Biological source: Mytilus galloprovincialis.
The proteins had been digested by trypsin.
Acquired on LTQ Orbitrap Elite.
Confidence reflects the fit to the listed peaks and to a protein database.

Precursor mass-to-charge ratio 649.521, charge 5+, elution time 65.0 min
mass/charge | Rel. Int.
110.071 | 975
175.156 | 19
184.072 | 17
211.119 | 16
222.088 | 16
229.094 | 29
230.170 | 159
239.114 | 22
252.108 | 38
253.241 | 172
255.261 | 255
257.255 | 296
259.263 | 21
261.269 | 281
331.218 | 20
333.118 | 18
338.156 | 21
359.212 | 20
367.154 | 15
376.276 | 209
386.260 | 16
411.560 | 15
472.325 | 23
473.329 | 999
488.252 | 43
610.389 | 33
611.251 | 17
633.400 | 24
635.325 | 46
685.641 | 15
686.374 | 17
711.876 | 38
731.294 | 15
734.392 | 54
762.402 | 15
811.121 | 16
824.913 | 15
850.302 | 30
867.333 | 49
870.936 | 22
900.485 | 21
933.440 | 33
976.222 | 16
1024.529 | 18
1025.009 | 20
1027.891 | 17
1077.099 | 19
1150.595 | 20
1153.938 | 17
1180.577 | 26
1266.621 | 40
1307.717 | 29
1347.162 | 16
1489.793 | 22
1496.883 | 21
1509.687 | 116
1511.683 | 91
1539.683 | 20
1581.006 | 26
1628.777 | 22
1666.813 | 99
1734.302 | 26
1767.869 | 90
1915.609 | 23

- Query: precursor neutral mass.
  Taking the proton mass 1.00728 off the m/z and then multiplying by 5 gives 3242.569 Da.

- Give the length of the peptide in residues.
  Residue count: 23.

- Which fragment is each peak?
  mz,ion
376.276,y1
473.329,y2
610.389,y3
1024.529,y8
359.212,b1
488.252,b2
635.325,b3
734.392,b4
1307.717,b7
711.876,b8²⁺
1666.813,b10
1767.869,b11
824.913,b10-H2O²⁺
331.218,a1
211.119,internal-TH-CO
229.094,internal-NN
239.114,internal-TH
252.108,internal-HN
110.071,imm H
230.170,cleaved tag

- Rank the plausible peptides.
  (+229.16)-EEFVK(+229.16)TDDEDTHNNSADGGNHPK(+229.16)
Probability: 99%